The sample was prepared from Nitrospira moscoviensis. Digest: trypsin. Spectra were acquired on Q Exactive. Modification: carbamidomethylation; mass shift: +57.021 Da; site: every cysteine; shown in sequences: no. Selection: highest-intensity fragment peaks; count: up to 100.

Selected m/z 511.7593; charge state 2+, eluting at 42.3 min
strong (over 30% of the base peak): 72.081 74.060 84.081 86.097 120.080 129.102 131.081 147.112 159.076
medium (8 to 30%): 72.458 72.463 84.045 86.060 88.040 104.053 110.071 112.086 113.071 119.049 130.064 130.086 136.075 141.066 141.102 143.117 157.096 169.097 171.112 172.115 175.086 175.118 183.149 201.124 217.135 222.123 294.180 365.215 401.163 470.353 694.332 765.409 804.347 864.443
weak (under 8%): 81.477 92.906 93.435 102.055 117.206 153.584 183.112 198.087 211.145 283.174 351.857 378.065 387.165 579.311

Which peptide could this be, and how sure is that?
1. GTGIDDVAFK, probability 99%

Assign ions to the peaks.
[(86.097, "immonium L/I"), (72.081, "immonium V"), (129.102, "y(1)-H2O"), (120.080, "immonium F"), (131.081, "a(2)"), (74.060, "immonium T"), (147.112, "y(1)"), (84.081, "immonium K-NH3"), (159.076, "b(2)"), (143.117, "int. GI-CO"), (130.086, "y(1)-NH3"), (694.332, "y(6)"), (294.180, "y(2)"), (365.215, "y(3)"), (141.066, "b(2)-H2O"), (401.163, "int. GIDD"), (171.112, "int. GI"), (864.443, "y(8)"), (88.040, "immonium D"), (579.311, "y(5)"), (198.087, "b(3)-H2O")]